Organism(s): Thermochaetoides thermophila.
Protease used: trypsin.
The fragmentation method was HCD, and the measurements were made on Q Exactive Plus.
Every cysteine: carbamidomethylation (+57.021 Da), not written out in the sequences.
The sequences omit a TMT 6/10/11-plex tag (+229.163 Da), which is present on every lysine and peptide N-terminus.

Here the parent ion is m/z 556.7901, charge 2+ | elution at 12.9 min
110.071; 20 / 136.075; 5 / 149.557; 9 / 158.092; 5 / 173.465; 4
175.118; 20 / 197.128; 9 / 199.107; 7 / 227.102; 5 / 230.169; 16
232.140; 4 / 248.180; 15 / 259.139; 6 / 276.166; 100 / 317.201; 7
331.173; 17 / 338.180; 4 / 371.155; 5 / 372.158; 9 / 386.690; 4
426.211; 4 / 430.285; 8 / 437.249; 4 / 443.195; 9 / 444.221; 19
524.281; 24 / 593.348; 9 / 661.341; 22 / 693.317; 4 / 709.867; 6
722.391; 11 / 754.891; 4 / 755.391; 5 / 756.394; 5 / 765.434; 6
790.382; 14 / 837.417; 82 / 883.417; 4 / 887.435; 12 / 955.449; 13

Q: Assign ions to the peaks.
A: 136.075 immonium Y, 158.092 y1-17, 175.118 y1, 230.169 tag ion, 259.139 y2-17, 276.166 y2, 317.201 b1, 430.285 b2, 593.348 b3, 722.391 b4, 837.417 b5

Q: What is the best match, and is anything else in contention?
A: SLYEDTR, almost certain